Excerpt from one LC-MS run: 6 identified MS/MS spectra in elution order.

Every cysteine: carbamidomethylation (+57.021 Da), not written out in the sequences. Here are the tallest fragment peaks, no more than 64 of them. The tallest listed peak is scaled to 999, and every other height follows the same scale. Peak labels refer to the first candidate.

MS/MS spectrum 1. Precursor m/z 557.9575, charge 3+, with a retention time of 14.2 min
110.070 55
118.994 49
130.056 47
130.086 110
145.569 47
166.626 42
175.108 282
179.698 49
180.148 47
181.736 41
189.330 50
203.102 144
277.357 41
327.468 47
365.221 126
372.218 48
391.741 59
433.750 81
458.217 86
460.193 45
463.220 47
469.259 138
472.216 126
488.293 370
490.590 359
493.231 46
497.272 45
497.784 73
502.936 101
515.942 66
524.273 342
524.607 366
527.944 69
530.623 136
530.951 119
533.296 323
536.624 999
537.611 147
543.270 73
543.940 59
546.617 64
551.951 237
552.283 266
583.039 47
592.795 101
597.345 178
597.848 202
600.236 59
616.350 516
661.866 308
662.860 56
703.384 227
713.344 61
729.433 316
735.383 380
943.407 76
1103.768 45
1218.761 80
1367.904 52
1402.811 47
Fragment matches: y5 at 488.293, y6 +Q at 616.350, y7 +L at 729.433, y7^2 at 365.221, y8^2 +H at 433.750, y10^2 +GA at 497.784, y11^2 +A at 533.296, y12^2 +K at 597.345, y13^2 +E at 661.866, y14^2 +M[+15.9949] at 735.383, y14^3 at 490.590, y15^3 +T at 524.273, b2 +TT at 203.102, b9^2 at 472.216, y14-64^2 at 703.384, a2 at 175.108, prec-64^3 at 536.624, prec-18^3 at 551.951, prec-17^3 at 552.283, H immonium at 110.070, y15^3 M+1 at 524.607, y12^2 M+1 at 597.848
Candidates, best first: {"TTM[+15.9949]EKAGAHLQGGAKR": "high"}
Mods: oxidation on M3
Calculated mass: 1670.8522 Da
Error: -0.9 ppm
Share of listed intensity explained: 71%
Bond coverage: 10 of 15
Residues the ladder does not order: G7-A8, G12-R16

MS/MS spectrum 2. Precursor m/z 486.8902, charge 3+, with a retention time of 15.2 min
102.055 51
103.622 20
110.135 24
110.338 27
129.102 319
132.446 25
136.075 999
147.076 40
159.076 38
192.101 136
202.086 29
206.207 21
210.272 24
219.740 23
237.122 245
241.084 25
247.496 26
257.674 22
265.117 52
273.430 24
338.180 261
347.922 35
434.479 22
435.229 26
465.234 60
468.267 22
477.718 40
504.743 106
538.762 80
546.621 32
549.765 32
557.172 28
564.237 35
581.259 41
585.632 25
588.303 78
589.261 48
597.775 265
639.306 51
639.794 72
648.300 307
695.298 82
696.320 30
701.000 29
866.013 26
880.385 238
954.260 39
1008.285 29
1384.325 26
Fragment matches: y2 +YR at 338.180, y4 +QD at 581.259, y7 +GQN at 880.385, y8^2 +K at 504.743, y10^2 +GE at 597.775, y11^2 +T at 648.300, b2 +YT at 265.117, y4-17 at 564.237, y10-17^2 at 589.261, a2 at 237.122, internal TG at 159.076, E immonium at 102.055, Y immonium at 136.075
Candidates, best first: {"YTGEKGQNQDYR": "high"}
Mods: none
Calculated mass: 1457.6535 Da
Error: -3.3 ppm
Share of listed intensity explained: 62%
Bond coverage: 6 of 11
Residues the ladder does not order: G3-E4, G6-N8, Q9-D10, Y11-R12

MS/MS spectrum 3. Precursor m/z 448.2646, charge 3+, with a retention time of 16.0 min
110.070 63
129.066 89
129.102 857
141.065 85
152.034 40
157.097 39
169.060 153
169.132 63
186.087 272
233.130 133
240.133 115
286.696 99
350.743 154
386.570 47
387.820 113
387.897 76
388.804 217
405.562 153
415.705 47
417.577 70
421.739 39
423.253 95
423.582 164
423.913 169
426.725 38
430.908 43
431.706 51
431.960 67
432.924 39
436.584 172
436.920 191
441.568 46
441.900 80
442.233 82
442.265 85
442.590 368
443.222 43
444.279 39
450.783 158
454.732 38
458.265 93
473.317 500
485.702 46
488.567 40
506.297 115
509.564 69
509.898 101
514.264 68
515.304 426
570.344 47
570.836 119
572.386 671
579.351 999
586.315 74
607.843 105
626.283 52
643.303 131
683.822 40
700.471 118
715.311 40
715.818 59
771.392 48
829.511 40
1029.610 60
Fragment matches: y4 at 473.317, y5 +V at 572.386, y5^2 at 286.696, y6^2 +K at 350.743, y8^2 +AE at 450.783, y9 +E at 1029.610, y9^2 at 515.304, y10^2 +K at 579.351, y10^3 at 386.570, b2 +GQ at 186.087, b4 +KE at 443.222, b5 +A at 514.264, b6 +E at 643.303, b7 +K at 771.392, y1-18 at 129.102, y9-18^2 at 506.297, y10-18^2 at 570.344, y10-17^2 at 570.836, b2-17 at 169.060, b8-18^2 at 426.725, prec-17^3 at 442.590
Candidates, best first: {"GQKEAEKVARVK": "high"}
Mods: none
Calculated mass: 1341.7728 Da
Error: -0.7 ppm
Share of listed intensity explained: 60%
Bond coverage: 7 of 11
Residues the ladder does not order: G1-Q2, A9-K12

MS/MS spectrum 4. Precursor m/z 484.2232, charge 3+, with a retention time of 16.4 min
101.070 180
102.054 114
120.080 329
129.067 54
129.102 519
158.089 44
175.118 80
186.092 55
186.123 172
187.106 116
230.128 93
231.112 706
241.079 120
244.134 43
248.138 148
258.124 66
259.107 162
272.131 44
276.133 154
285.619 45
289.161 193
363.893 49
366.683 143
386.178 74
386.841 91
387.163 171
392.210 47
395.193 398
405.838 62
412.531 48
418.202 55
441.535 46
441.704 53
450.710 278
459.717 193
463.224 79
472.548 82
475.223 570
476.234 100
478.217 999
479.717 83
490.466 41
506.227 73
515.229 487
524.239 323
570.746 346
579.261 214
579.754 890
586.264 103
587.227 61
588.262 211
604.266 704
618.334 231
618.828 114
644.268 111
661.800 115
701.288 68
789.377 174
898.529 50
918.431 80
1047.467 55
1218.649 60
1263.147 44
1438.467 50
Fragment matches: y1 +R at 175.118, y2 +N at 289.161, y3 +E at 418.202, y4 +G at 475.223, y5 +E at 604.266, y6^2 +K at 366.683, y7 +G at 789.377, y7^2 at 395.193, y8 +E at 918.431, y8^2 at 459.717, y9 +E at 1047.467, y9^2 at 524.239, y10^2 +Q at 588.262, y11^2 +F at 661.800, y11^3 at 441.535, b2 +QF at 276.133, y2-17 at 272.131, y8-18^2 at 450.710, y10-18^2 at 579.261, y10-17^2 at 579.754, b2-18 at 258.124, b2-17 at 259.107, b3-18 at 386.178, b3-17 at 387.163, b4-18 at 515.229, b5-18 at 644.268, b6-18 at 701.288, b8-18^2 at 479.717, a1 at 101.070, a2 at 248.138, prec-18^3 at 478.217, internal GK at 186.123, E immonium at 102.054, F immonium at 120.080
Candidates, best first: {"QFQEEGKEGENR": "high"}
Mods: none
Calculated mass: 1449.6484 Da
Error: -0.5 ppm
Share of listed intensity explained: 69%
Bond coverage: 11 of 11
Residues the ladder does not order: none

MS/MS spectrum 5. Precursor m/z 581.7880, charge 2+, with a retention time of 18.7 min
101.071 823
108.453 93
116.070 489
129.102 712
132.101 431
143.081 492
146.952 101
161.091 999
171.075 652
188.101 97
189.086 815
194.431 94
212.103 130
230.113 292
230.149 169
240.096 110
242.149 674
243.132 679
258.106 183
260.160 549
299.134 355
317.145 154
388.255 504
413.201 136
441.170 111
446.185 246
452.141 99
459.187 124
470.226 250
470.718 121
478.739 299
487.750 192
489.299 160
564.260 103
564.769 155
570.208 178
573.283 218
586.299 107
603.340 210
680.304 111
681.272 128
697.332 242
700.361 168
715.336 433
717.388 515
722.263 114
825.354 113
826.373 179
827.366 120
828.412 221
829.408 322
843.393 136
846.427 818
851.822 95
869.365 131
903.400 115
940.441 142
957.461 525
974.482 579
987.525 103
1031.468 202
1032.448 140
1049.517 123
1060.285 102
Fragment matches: y1 +L at 132.101, y2 +Q at 260.160, y3 +K at 388.255, y4 +T at 489.299, y5 +N at 603.340, y6 +N at 717.388, y7 +E at 846.427, y8 +Q at 974.482, y8^2 at 487.750, b2 +ST at 189.086, b3 +Q at 317.145, b4 +E at 446.185, b8 at 903.400, b9 +Q at 1031.468, y2-18 at 242.149, y2-17 at 243.132, y6-17 at 700.361, y7-18 at 828.412, y7-17 at 829.408, y8-17 at 957.461, y8-18^2 at 478.739, b2-18 at 171.075, b3-18 at 299.134, a2 at 161.091, prec-17^2 at 573.283, internal TQ-18 at 212.103, internal TQ at 230.113, internal TK at 230.149, internal QE-18 at 240.096, internal QE at 258.106, Q immonium at 101.071
Candidates, best first: {"STQENNTKQL": "high"}
Mods: none
Calculated mass: 1161.5626 Da
Error: -1.0 ppm
Share of listed intensity explained: 68%
Bond coverage: 8 of 9
Residues the ladder does not order: S1-T2

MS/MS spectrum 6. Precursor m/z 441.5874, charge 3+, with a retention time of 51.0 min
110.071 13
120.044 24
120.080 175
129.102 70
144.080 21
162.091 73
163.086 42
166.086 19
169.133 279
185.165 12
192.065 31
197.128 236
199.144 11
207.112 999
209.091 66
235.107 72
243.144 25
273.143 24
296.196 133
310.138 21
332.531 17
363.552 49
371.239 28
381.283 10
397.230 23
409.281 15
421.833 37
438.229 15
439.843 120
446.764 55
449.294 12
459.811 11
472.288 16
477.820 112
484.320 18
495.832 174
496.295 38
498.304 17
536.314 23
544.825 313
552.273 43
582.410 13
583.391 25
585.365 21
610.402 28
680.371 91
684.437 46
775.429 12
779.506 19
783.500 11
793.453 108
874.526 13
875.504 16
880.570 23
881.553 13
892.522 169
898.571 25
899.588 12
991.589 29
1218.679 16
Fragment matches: y5 at 680.371, y6 +I at 793.453, y6^2 at 397.230, y7 +V at 892.522, y7^2 at 446.764, y8 +V at 991.589, y8^2 at 496.295, y9^2 +P at 544.825, y9^3 at 363.552, b2 +SF at 235.107, y1-18 at 129.102, y9-17^2 at 536.314, y10-17 at 1218.679, a2 at 207.112, internal PV-28 at 169.133, internal PV at 197.128, internal VV at 199.144, internal PVV at 296.196, internal PVVI at 409.281, F immonium at 120.080
Candidates, best first: {"SFPVVIVDRYK": "high"}
Mods: none
Calculated mass: 1321.7394 Da
Error: +0.7 ppm
Share of listed intensity explained: 69%
Bond coverage: 5 of 10
Residues the ladder does not order: S1-F2, V7-K11

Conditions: Taxon: Homo sapiens. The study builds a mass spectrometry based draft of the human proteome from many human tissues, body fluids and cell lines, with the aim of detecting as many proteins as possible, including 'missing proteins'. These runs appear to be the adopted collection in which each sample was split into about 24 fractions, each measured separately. The fragmentation method was HCD.